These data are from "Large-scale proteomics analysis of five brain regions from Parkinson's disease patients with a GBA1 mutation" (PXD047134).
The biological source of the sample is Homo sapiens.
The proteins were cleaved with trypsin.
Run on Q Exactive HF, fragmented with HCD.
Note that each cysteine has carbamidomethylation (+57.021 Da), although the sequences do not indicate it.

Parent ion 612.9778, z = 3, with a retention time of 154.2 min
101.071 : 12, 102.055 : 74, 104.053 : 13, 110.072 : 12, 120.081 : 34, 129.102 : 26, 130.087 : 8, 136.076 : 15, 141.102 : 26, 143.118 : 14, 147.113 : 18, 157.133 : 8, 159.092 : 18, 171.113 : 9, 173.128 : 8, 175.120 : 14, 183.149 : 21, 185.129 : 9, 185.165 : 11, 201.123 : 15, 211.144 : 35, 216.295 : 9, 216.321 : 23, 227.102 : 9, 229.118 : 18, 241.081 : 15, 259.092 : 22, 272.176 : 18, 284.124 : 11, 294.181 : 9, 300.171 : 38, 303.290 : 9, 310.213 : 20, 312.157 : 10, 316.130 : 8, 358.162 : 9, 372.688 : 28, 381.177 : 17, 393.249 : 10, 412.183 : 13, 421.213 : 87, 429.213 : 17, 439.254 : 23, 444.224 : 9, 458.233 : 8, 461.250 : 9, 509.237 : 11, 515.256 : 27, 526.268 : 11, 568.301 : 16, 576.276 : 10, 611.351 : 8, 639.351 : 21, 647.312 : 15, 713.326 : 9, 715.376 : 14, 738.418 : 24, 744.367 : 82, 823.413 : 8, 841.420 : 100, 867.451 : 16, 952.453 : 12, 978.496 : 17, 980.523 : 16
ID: LWEPLVEEPPADQWK
Conf.: very strong
Molecular formula: C87H125N19O25; Monoisotopic mass: 1835.9094 Da; Intensity explained: 74%; Bonds covered: 11 of 14; From protein: NADH dehydrogenase [ubiquinone] 1 alpha subcomplex subunit 5 (NDUFA5, Q16718); Position in protein: 99-113; Organism: Homo sapiens; Observed mass: 1835.912 Da; Residues the ladder does not order: L1-W2, Q13-W14
Fragment annotation: {"y1": 147.113, "y3": 461.250, "y4": 576.276, "y5": 647.312, "y6": 744.367, "y6++": 372.688, "y7": 841.420, "y7++": 421.213, "b2": 300.171, "b3": 429.213, "b4": 526.268, "b5": 639.351, "b6": 738.418, "y1-H2O": 129.102, "y1-NH3": 130.087, "y3-NH3": 444.224, "y7-H2O": 823.413, "y8-H2O": 952.453, "b8-H2O": 978.496, "a2": 272.176, "a5": 611.351, "PL-CO internal": 183.149, "VE-CO internal": 201.123, "PL internal": 211.144, "EP internal": 227.102, "VE internal": 229.118, "EE-H2O internal": 241.081, "EE internal": 259.092, "PAD internal": 284.124, "PLV internal": 310.213, "WE internal": 316.130, "VEE internal": 358.162, "PPAD internal": 381.177, "PADQ internal": 412.183, "EPLV internal": 439.254, "PPADQ internal": 509.237, "PLVEE internal": 568.301, "imm. Q": 101.071, "imm. E": 102.055, "imm. W": 159.092}